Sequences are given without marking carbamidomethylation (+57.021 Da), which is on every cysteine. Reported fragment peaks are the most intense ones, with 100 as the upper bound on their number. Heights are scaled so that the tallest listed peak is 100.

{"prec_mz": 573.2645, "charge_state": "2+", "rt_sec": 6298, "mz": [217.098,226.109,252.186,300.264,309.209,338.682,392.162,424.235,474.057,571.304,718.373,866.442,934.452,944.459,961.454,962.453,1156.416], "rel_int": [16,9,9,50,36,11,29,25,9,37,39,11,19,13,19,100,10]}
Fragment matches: 718.373 [y6]; 571.304 [y5]; 309.209 [y3]; 424.235 [y4]; 252.186 [y2]
Interpretation: LS(+79.97)FFFDGTK(+4.03), probability 0.99
PTMs: phosphorylation on S2 and a SILAC label on K9 | Precursor error: +0.1 ppm | Cleavages seen: 5 of 8 | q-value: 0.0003 | Protein: NFATC2-interacting protein (NFATC2IP, Q8NCF5) | Residues the ladder does not order: L1-F3, T8-K9

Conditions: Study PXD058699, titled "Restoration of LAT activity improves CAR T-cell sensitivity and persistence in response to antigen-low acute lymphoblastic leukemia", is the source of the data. Sample source (organism): Homo sapiens. Experimental condition: strain: Jurkat (CD22BBz CAR clone) co-incubated with NALM6; material: cells; time: 15 min co-incubation; extract: phosphopeptides (TiO2 and Fe-NTA enrichment); fraction: high pH fraction 5. Proteolytic enzyme: trypsin. Acquisition details: instrument Q Exactive HF-X, fragmentation HCD.